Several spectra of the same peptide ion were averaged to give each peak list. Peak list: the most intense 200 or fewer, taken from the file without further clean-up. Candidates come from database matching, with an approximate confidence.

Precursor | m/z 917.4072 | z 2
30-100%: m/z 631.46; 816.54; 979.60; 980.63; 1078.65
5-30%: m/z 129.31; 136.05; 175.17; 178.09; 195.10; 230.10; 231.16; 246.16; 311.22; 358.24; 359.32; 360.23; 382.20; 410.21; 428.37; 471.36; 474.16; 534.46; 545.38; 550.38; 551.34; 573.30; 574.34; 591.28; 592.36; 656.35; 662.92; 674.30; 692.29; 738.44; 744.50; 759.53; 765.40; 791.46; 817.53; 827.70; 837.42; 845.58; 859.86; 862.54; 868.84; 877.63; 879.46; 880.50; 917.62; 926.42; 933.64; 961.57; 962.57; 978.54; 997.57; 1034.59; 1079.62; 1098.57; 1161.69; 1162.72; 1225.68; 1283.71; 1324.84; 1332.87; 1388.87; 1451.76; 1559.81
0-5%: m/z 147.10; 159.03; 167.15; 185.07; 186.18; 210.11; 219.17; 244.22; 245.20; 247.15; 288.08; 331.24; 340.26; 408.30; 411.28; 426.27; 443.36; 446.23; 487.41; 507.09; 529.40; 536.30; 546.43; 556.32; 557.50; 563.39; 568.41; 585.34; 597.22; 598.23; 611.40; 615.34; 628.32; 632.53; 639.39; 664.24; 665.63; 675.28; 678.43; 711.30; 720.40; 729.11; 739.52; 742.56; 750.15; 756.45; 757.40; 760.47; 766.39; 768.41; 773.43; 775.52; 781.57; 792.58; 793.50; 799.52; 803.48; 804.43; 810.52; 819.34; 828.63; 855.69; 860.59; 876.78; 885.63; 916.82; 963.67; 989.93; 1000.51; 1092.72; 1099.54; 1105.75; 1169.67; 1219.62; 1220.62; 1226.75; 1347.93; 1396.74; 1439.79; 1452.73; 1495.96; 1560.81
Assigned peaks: 175.17 [y1] | 246.16 [y2] | 331.24 [b4] | 359.32 [y3] | 428.37 [b5-18] | 446.23 [b5] | 487.41 [y4] | 574.34 [y5] | 591.28 [b6-18] | 631.46 [y6] | 632.53 [y6 iso1] | 756.45 [b7] | 759.53 [y7] | 760.47 [y7 iso1] | 799.52 [y8-17] | 816.54 [y8] | 817.53 [y8 iso1] | 837.42 [b8-18] | 961.57 [y9-18] | 962.57 [y9-17] | 963.67 [y9-17 iso1] | 979.60 [y9] | 980.63 [y9 iso1] | 1000.51 [b9-18] | 1078.65 [y10] | 1079.62 [y10 iso1] | 1225.68 [y11] | 1226.75 [y11 iso1]
Ranking:
* GTGDDYM(+15.99)VYGQGSQIAR [high, 99%]
Matched intensity: 39%; Backbone bonds with an ion: 13 of 16

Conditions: The specimen is from Zea mays. Acquired with HCD fragmentation. Expect fragment mass errors of up to 0.5 m/z.